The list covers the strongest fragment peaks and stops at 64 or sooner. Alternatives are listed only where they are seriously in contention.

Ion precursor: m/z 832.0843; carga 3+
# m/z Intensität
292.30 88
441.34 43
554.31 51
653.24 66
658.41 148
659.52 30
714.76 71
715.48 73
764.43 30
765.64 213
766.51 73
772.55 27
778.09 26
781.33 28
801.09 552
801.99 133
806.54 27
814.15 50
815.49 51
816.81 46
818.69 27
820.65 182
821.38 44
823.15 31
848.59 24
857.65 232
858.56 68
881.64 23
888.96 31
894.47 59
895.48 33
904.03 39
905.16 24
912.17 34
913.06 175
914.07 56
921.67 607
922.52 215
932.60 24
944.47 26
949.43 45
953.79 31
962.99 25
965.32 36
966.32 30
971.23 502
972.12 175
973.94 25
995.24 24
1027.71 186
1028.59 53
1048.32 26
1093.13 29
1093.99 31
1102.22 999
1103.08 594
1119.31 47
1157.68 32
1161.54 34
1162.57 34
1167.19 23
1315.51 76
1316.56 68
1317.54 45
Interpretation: YQC(+45.99)LVQLATLPVAVC(+45.99)HGTGLTSK
Chance of being right: 99%
Calculated mass: 2493.2252 Da | Matched intensity: 58% | Observed mass: 2493.231 Da
Ion assignments: y9 = 949.43 | y13 = 1315.51 | y13++ = 658.41 | y15++ +TL = 765.64 | y16++ +A = 801.09 | y17++ +L = 857.65 | y18++ +Q = 921.67 | y19++ +V = 971.23 | y20++ +L = 1027.71 | y21++ +C(+45.99) = 1102.22 | b2 +YQ = 292.30 | b4 +C(+45.99)L = 554.31 | b5 +V = 653.24 | b6 +Q = 781.33 | b7 +L = 894.47 | b8 +A = 965.32 | b10-H2O = 1161.54 | b7 13C = 895.48 | y13 13C = 1316.56

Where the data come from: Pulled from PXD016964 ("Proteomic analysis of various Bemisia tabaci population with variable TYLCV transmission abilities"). The sample originates from Bemisia tabaci. Conditions of this sample: material: whole adult insects; medium: cotton seedlings. The protease used was trypsin. What were the spectra measured on? LTQ Orbitrap Velos. Fragment tolerance: 0.5 m/z.